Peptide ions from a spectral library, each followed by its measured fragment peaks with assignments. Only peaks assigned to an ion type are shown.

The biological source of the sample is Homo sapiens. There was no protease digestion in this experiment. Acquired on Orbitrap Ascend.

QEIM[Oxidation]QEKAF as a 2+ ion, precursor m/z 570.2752
mass 166.086 I 100 assignment y(1)
mass 120.081 I 100 assignment immonium F
mass 769.357 I 77 assignment y(6)
mass 882.437 I 63 assignment y(7)
mass 478.730 I 51 assignment b(8)-H2O++
mass 365.219 I 50 assignment y(3)
mass 957.438 I 48 assignment b(8)-NH3
mass 757.318 I 46 assignment b(6)-H2O
mass 258.109 I 45 assignment b(2)
mass 240.099 I 41 assignment b(2)-H2O
mass 230.114 I 39 assignment a(2)
mass 237.124 I 35 assignment y(2)
mass 501.203 I 32 assignment b(4)-NH3
mass 354.168 I 31 assignment b(3)-NH3
mass 241.082 I 29 assignment b(2)-NH3
mass 353.182 I 28 assignment b(3)-H2O
ID confidence: 99%

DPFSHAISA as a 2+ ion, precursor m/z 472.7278
mass 655.283 I 100 assignment b(6)
mass 177.087 I 73 assignment y(2)
mass 740.375 I 63 assignment a(7)
mass 768.368 I 53 assignment b(7)
mass 185.092 I 35 assignment a(2)
mass 584.245 I 28 assignment b(5)
mass 732.369 I 23 assignment y(7)
mass 540.256 I 22 assignment PFSHA internal
mass 443.204 I 22 assignment FSHA internal
mass 855.399 I 19 assignment b(8)
mass 120.081 I 19 assignment immonium F
mass 653.341 I 15 assignment PFSHAI internal
mass 627.289 I 15 assignment a(6)
mass 829.417 I 14 assignment y(8)
mass 585.300 I 13 assignment y(6)
mass 409.219 I 12 assignment SHAI internal
mass 328.146 I 12 assignment b(6)++
mass 213.087 I 11 assignment b(2)
mass 225.098 I 10 assignment SH internal
mass 159.076 I 9 assignment y(2)-H2O
mass 566.239 I 9 assignment b(5)-H2O
mass 209.103 I 8 assignment HA internal
mass 637.273 I 8 assignment b(6)-H2O
mass 372.166 I 8 assignment FSH internal
mass 419.198 I 7 assignment b(8)-H2O++
mass 750.360 I 6 assignment b(7)-H2O
mass 837.390 I 6 assignment b(8)-H2O
mass 469.220 I 5 assignment PFSH internal
mass 110.071 I 5 assignment immonium H
ID confidence: 99%

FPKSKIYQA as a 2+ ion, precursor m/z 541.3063
mass 1081.608 I 100 assignment precursor
mass 934.539 I 36 assignment y(8)
mass 837.483 I 27 assignment y(7)
mass 136.076 I 18 assignment immonium Y
mass 709.389 I 12 assignment y(6)
mass 120.081 I 11 assignment immonium F
mass 532.798 I 9 assignment precursor-NH3++
mass 864.504 I 7 assignment b(7)
mass 975.534 I 6 assignment b(8)-NH3
mass 917.516 I 5 assignment y(8)-NH3
mass 217.134 I 4 assignment a(2)
mass 992.561 I 4 assignment b(8)
mass 226.156 I 3 assignment PK internal
mass 200.104 I 3 assignment y(2)-H2O
mass 292.130 I 3 assignment YQ internal
mass 201.088 I 3 assignment y(2)-NH3
mass 701.437 I 3 assignment b(6)
mass 532.307 I 3 assignment precursor-H2O++
mass 381.179 I 3 assignment y(3)
mass 245.129 I 2 assignment b(2)
mass 432.755 I 2 assignment b(7)++
mass 423.749 I 2 assignment b(7)-H2O++
mass 492.284 I 1 assignment SKIY internal
mass 554.370 I 1 assignment PKSKI internal
mass 692.364 I 1 assignment y(6)-NH3
mass 364.151 I 1 assignment y(3)-NH3
ID confidence: 99%

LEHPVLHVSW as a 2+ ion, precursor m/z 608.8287
mass 837.466 I 100 assignment y(7)
mass 974.518 I 79 assignment y(8)
mass 380.194 I 70 assignment b(3)
mass 292.129 I 66 assignment y(2)
mass 205.097 I 64 assignment y(1)
mass 110.071 I 62 assignment immonium H
mass 413.732 I 52 assignment b(7)++
mass 689.398 I 47 assignment b(6)
mass 826.462 I 38 assignment b(7)
mass 546.339 I 38 assignment PVLHV internal
mass 506.781 I 34 assignment b(9)++
mass 215.139 I 33 assignment a(2)
mass 463.266 I 33 assignment b(8)++
mass 362.183 I 32 assignment b(3)-H2O
mass 159.092 I 29 assignment immonium W
mass 925.526 I 29 assignment b(8)
mass 447.273 I 25 assignment HPVL internal
mass 528.254 I 22 assignment y(4)
mass 633.375 I 18 assignment PVLHVS internal
ID confidence: 99%

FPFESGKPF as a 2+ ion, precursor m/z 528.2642
mass 908.451 I 100 assignment y(8)
mass 120.081 I 78 assignment immonium F
mass 1055.519 I 60 assignment precursor
mass 263.140 I 34 assignment y(2)
mass 217.134 I 32 assignment a(2)
mass 811.401 I 28 assignment y(7)
mass 166.086 I 27 assignment y(1)
mass 646.320 I 20 assignment y(6)-H2O
mass 245.128 I 15 assignment b(2)
mass 535.289 I 14 assignment y(5)
mass 664.333 I 14 assignment y(6)
mass 793.391 I 10 assignment b(7)
mass 277.119 I 10 assignment FE internal
mass 273.156 I 9 assignment SGK internal
mass 186.124 I 8 assignment GK internal
mass 890.443 I 7 assignment b(8)
mass 249.124 I 6 assignment FE-CO internal
mass 521.241 I 5 assignment b(4)
mass 374.171 I 5 assignment PFE internal
ID confidence: 99%